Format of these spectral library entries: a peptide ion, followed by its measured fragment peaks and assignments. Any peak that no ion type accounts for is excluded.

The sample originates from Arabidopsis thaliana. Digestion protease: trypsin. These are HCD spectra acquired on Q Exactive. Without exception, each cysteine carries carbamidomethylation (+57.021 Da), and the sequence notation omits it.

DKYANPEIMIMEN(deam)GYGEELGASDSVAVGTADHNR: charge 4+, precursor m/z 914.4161
259.09 110 "int. EE"; 426.22 167 "y3"; 466.23 238 "b8²⁺"; 531.75 222 "b9²⁺"; 541.25 104 "y4"; 575.24 188 "b5-NH3"; 584.31 105 "int. PEIMI"; 588.29 247 "b10²⁺"; 592.27 313 "b5"; 653.81 99 "b11²⁺"
654.31 110 "b11²⁺ M+1"; 664.82 108 "y13²⁺"; 718.34 108 "b12²⁺"; 728.84 675 "y15²⁺"; 770.35 643 "y7"; 783.68 234 "y23³⁺"; 785.38 311 "y16²⁺"; 818.37 244 "b7"; 827.36 223 "y24³⁺"; 849.91 309 "y17²⁺"
869.42 296 "y8"; 931.45 678 "b8"; 940.46 380 "y9"; 942.94 999 "y19²⁺"; 1024.47 369 "y20²⁺"; 1052.98 290 "y21²⁺"; 1062.49 704 "b9"; 1101.49 131 "y22-H2O²⁺"; 1110.49 804 "y22²⁺"; 1126.56 137 "y11"
1166.01 188 "y23-H2O²⁺"; 1175.01 602 "y23²⁺"; 1232.03 140 "y24-NH3²⁺"; 1240.54 520 "y24²⁺"; 1297.07 105 "y25²⁺"; 1306.61 194 "b11"; 1328.62 135 "y13"; 1435.66 144 "b12"; 1456.68 165 "y15"; 1607.71 113 "b14"
Confidence: 0.98

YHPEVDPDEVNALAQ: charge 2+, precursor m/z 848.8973
185.13 50 "int. AL"; 186.09 53 "int. NA"; 201.09 126 "y2-NH3"; 214.12 93 "int. VN"; 218.11 862 "y2"; 285.16 46 "int. VNA"; 299.17 77 "int. NAL"; 301.13 313 "b2"; 331.20 140 "y3"; 342.13 75 "int. PDE"
370.21 61 "int. NALA"; 402.23 45 "y4"; 441.20 161 "int. PEVD"; 516.28 51 "y5"; 541.72 204 "b9²⁺"; 591.26 218 "b10²⁺"; 626.29 147 "b5"; 639.77 41 "b11-NH3²⁺"; 648.28 461 "b11²⁺"; 675.29 103 "b12-NH3²⁺"
683.80 999 "b12²⁺"; 740.34 240 "b13²⁺"; 741.32 320 "b6"; 775.86 206 "b14²⁺"; 840.38 103 "parent-NH3²⁺"; 953.40 118 "b8"; 956.47 79 "y9"; 1082.44 431 "b9"; 1181.51 316 "b10"; 1295.55 150 "b11"
1338.59 48 "a12"; 1366.59 454 "b12"; 1479.68 479 "b13"; 1550.71 292 "b14"
Confidence: 0.99

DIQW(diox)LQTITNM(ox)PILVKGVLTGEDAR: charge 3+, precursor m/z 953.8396
201.12 413 "a2"; 229.12 174 "b2"; 246.16 250 "y2"; 347.13 210 "int. QW(diox)"; 357.18 274 "b3"; 460.22 135 "int. IQW(diox)"; 523.29 111 "y10²⁺"; 572.82 58 "y11²⁺"; 575.25 519 "b4"; 629.36 97 "y12²⁺"
648.30 88 "y6"; 660.34 102 "a5"; 671.31 53 "b5-NH3"; 688.33 283 "b5"; 734.43 153 "y14²⁺"; 761.39 121 "y7"; 807.95 70 "y15²⁺"; 808.45 105 "y15²⁺ M+1"; 816.39 118 "b6"; 864.97 141 "y16²⁺"
883.50 128 "y17-CH4SO²⁺"; 899.43 72 "b7-H2O"; 915.49 999 "y17²⁺"; 917.46 320 "y9"; 947.83 139 "parent-H2O³⁺"; 990.56 165 "y19-CH4SO²⁺"; 1012.52 96 "b8-H2O"; 1022.56 715 "y19²⁺"; 1045.57 186 "y10"; 1054.59 112 "y20-CH4SO²⁺"
1055.09 208 "y20-CH4SO²⁺ M+1"; 1077.58 94 "y20-H2O²⁺"; 1078.08 213 "y20-NH3²⁺"; 1086.59 669 "y20²⁺"; 1113.55 70 "b9-H2O"; 1143.13 290 "y21²⁺"; 1243.65 96 "y22-NH3²⁺"; 1252.16 194 "y22²⁺"; 1257.72 109 "y12"; 1467.85 264 "y14"
Confidence: 0.90